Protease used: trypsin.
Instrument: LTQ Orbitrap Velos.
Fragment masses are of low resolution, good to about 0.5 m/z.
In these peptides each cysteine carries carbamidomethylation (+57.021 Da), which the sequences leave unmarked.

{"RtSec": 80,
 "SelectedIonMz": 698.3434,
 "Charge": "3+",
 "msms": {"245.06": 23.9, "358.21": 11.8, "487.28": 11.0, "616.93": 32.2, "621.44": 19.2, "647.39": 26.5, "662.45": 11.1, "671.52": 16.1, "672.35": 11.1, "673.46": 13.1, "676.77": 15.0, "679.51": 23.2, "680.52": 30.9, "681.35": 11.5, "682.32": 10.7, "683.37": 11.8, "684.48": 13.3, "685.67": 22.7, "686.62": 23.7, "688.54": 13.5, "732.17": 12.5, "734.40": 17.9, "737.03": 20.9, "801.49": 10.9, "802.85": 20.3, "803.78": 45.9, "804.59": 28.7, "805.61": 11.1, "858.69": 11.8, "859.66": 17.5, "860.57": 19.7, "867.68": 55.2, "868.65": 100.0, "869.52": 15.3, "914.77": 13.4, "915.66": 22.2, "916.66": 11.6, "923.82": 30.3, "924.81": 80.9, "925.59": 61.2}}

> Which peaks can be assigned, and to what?
245.06 → b2
358.21 → b3
487.28 → b4
621.44 → y5
671.52 → b13-H2O++
680.52 → b13++
732.17 → y13++
734.40 → y6
737.03 → b14++
801.49 → b8
803.78 → y15++
868.65 → y16++
924.81 → y17++

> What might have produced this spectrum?
DEIEGSGILSKDDIIDVM[Oxidation]K
Posterior probability: 0.99

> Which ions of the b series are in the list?
b2, b3, b4, b8, b13 and b14.